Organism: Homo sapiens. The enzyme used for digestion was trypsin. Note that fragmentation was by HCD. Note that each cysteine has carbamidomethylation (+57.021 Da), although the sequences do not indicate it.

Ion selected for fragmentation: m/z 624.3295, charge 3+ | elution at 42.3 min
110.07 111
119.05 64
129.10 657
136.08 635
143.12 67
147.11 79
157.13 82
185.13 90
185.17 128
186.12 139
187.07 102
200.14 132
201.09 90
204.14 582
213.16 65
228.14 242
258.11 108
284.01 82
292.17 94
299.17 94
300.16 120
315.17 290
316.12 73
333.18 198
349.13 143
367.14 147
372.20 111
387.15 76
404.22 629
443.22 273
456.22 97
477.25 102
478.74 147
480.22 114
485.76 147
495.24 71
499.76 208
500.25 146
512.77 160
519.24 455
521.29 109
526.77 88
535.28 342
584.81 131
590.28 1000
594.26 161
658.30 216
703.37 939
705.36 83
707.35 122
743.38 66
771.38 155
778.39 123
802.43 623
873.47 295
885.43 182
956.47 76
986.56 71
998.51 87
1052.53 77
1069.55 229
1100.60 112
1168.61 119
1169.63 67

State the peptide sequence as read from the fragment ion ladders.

Precursor neutral mass is 1869.967 Da (m/z 624.3295, charge state 3+).

y series (read from the C-terminus; start 19.018, water plus a proton):
y1 147.11: +128.09 = K
y2 204.14: +57.03 = G
y3 333.18: +129.04 = E
y4 404.22: +71.04 = A
y5 519.24: +115.02 = D
y6 590.28: +71.04 = A
y7 703.37: +113.09 = L/I
y8 802.43: +99.06 = V
y9 873.47: +71.04 = A
y10 986.56: +113.09 = L/I
y11 1100.60: +114.04 = N
MH+ minus the last y ion: 770.37 = unidentified residues

b-ion series, N-terminus onward, starting at 1.007 (a proton):
b2 292.17: +291.16 = a gap that may be K + Y (this step gives no order)
b ion 658.30: +366.13 = unidentified residues
b ion 771.38: +113.08 = L/I
b ion 885.43: +114.05 = N
b ion 998.51: +113.08 = L/I
b ion 1069.55: +71.04 = A
b ion 1168.61: +99.06 = V

From these steps alone: [291.16 Da][366.13 Da]LNLAVLADAEGK. Read L as L or I.

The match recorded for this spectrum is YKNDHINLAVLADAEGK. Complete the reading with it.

YK weighs 291.158, for the gap of 291.16.
NDH weighs 366.129, for the gap of 366.13.
Its calculated mass is 1869.958 Da, and the precursor gives 1869.967.

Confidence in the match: 0.99
What each peak is:
| m/z | ion |
|---|---|
| 590.28 | y_6 |
| 703.37 | y_7 |
| 129.10 | y_1-H2O |
| 136.08 | imm Y |
| 404.22 | y_4 |
| 802.43 | y_8 |
| 204.14 | y_2 |
| 519.24 | y_5 |
| 535.28 | b_9++ |
| 873.47 | y_9 |
| 315.17 | y_3-H2O |
| 443.22 | b_7++ |
| 228.14 | int(IN) |
| 1069.55 | b_9 |
| 658.30 | b_5 |
| 499.76 | b_8++ |
| 333.18 | y_3 |
| 885.43 | b_7 |
| 771.38 | b_6 |
| 367.14 | int(NDH) |
| 186.12 | y_2-H2O |
| 200.14 | int(IN-CO) |
| 584.81 | b_10++ |
| 185.17 | int(VL-CO) |
| 300.16 | int(LAD) |
| 1168.61 | b_10 |
| 480.22 | int(NDHI) |
| 1100.60 | y_11 |
| 110.07 | imm H |
| 258.11 | int(ADA) |
| 187.07 | int(AD) |
| 292.17 | b_2 |
| 299.17 | int(NLA) |
| 201.09 | int(AE) |
| 185.13 | int(LA) |
| 526.77 | b_9-NH3++ |
| 998.51 | b_8 |
| 157.13 | int(LA-CO) |
| 147.11 | y_1 |
| 1052.53 | b_9-NH3 |
| 387.15 | int(ADAE) |
| 316.12 | int(DAE) |
| 986.56 | y_10 |
| 495.24 | int(KNDH) |
| 213.16 | int(VL) |